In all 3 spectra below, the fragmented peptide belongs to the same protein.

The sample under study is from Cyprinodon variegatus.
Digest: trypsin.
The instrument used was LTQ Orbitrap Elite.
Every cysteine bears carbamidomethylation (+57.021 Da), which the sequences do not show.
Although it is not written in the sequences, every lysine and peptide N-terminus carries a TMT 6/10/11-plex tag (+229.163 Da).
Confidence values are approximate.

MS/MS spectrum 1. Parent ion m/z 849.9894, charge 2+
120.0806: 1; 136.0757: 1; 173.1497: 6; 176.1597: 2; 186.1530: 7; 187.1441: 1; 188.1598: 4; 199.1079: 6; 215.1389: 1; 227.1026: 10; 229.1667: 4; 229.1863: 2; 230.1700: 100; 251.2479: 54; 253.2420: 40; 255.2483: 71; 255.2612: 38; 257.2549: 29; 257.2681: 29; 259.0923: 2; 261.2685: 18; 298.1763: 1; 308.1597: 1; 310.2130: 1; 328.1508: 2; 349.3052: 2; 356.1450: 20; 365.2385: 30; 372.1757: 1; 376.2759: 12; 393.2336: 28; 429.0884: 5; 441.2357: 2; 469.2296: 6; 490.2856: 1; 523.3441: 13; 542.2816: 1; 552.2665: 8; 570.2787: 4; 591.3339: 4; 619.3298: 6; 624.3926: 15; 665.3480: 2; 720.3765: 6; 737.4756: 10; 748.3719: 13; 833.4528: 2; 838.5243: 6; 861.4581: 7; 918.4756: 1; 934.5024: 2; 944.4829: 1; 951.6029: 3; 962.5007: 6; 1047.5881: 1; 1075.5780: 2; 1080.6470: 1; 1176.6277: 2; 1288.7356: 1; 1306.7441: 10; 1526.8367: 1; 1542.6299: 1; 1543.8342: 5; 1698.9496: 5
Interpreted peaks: y1+ 376.2759; y2+ 523.3441; y3+ 624.3926; y4+ 737.4756; y5+ 838.5243; y6+ 951.6029; y7+ 1080.6470; y9+ 1306.7441; b1+ 393.2336; b2+ 490.2856; b3+ 619.3298; b4+ 748.3719; b5+ 861.4581; b6+ 962.5007; b7+ 1075.5780; b8+ 1176.6277; y9-H2O+ 1288.7356; a1+ 365.2385; a3+ 591.3339; a4+ 720.3765; a6+ 934.5024; a7+ 1047.5881; internal PEE 356.1450; internal EEL 372.1757; internal PEEL 469.2296; internal PEELT 570.2787; Imm-F 120.0806; Imm-Y 136.0757; intact tag 230.1700
Rank 1: YPEELTLTFK
How sure: very high, 99%

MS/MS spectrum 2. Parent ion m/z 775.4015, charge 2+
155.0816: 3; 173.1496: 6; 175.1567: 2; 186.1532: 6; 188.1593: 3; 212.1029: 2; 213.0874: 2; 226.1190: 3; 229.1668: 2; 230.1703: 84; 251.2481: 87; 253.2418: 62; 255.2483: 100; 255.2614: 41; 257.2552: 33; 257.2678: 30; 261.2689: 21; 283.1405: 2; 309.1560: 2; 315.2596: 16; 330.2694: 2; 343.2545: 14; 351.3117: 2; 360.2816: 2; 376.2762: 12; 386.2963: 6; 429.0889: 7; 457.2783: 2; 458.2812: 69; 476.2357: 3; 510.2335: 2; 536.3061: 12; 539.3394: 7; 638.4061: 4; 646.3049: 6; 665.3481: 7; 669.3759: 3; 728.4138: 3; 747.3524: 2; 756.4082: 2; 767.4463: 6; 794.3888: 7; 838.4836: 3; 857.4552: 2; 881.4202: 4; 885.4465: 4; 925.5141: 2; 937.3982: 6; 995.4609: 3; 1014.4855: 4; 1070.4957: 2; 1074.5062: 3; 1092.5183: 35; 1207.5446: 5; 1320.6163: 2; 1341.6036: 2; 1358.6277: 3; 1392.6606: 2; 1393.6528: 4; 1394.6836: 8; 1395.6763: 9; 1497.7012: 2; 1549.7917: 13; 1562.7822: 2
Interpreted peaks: y1+ 376.2762; y2+ 536.3061; y3+ 665.3481; y4+ 794.3888; y5+ 881.4202; y6+ 995.4609; y7+ 1092.5183; y8+ 1207.5446; b1+ 343.2545; b2+ 458.2812; b4+ 669.3759; b5+ 756.4082; b6+ 885.4465; b7+ 1014.4855; y7-H2O+ 1074.5062; a1+ 315.2596; a5+ 728.4138; a6+ 857.4552; precursor+ 1549.7917; intact tag 230.1703
Rank 1: LDPNSEECK
How sure: very high, 99%

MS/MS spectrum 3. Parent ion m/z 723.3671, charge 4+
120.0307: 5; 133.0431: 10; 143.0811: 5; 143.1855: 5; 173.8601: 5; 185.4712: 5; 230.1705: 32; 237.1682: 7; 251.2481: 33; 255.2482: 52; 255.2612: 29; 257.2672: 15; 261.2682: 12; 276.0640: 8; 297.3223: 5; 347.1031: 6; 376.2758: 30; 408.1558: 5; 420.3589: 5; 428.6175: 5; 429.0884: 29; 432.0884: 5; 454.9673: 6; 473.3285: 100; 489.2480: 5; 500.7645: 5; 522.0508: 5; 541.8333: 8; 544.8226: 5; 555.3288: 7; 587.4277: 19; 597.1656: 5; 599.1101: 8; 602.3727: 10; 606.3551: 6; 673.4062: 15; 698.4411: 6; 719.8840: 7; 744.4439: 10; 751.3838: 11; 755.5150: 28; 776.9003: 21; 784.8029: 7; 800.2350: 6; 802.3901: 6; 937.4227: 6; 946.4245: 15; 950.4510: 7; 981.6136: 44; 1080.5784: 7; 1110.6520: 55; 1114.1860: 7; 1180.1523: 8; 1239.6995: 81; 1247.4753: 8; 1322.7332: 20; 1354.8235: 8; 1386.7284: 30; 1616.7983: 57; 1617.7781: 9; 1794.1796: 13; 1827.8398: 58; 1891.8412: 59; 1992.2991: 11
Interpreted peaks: y1+ 376.2758; y2+ 473.3285; y2++ 237.1682; y3+ 602.3727; y4+ 673.4062; y5+ 744.4439; b1+ 587.4277; b3+ 755.5150; b5+ 981.6136; b6+ 1110.6520; b7+ 1239.6995; b8+ 1386.7284; b9++ 751.3838; b10+ 1616.7983; b12+ 1891.8412; b12++ 946.4245; b8-CH4SO+ 1322.7332; b12-CH4SO+ 1827.8398; b12-H2O++ 937.4227; internal AA 143.0811; internal DC 276.0640; internal CDA 347.1031; Imm-C(cam) 133.0431; intact tag 230.1705
Rank 1: KPAPEEEM[Oxidation]DDCDAALAAEPK
How sure: very high, 99%

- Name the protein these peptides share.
  Eukaryotic translation elongation factor 1 gamma (A0A3Q2GQB4).

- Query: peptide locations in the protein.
  KPAPEEEMDDCDAALAAEPK (234-253), YPEELTLTFK (306-315), LDPNSEECK (380-388).

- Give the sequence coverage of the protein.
  Residue count: 39 covered of 415 total (9%).